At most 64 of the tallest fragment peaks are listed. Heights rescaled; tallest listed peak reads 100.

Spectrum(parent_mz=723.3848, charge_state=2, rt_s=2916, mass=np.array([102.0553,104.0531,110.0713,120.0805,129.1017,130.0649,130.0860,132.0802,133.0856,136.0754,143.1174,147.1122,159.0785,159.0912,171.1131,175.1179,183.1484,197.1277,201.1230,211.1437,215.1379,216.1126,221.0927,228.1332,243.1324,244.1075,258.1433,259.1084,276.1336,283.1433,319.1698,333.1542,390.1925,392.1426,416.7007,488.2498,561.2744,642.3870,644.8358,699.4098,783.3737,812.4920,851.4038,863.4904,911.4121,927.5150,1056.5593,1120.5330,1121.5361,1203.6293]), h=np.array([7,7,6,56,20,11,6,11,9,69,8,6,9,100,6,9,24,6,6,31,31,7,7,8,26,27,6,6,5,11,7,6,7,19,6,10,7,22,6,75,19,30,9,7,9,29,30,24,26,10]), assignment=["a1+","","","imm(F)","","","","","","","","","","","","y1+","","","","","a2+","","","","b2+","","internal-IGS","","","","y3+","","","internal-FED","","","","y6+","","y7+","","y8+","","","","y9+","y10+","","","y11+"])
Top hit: ELFEDIGPLIGSR
Match confidence: secure, 99%
Monoisotopic mass: 1444.7562 Da; Neutral mass: 1444.755 Da; Residues whose order the peaks leave open: E1-L2, P8-I10, G11-S12

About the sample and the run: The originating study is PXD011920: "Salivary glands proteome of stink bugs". Recorded for this sample: material: salivary glands (mature females); extract: soluble protein, trypsin digest. The protease here was trypsin. Measured on Q Exactive Plus.